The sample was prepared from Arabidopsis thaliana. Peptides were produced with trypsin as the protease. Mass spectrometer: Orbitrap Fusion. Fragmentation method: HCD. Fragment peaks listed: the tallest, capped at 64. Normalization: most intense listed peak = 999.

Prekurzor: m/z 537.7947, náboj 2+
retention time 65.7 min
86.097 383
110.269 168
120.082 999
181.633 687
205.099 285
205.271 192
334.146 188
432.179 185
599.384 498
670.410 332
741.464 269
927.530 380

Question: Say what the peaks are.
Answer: y_5+ (599.384) | y_6+ (670.410) | y_7+ (741.464) | y_9+ (927.530) | b_2+ (205.099) | b_3+ (334.146) | immonium L/I (86.097) | immonium F (120.082)

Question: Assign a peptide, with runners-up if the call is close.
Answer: FGEAAPELLK
ID confidence: 99%

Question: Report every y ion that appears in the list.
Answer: y5, y6, y7 and y9.

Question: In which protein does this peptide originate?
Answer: Lysine-specific demethylase JMJ21 (JMJ21, Q9M9E8), residues 214 to 223 (not unique: other genes encoding it, 1).

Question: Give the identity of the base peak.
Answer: The ion immonium F accounts for m/z 120.082: the immonium ion of phenylalanine.

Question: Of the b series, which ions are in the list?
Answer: b2 and b3.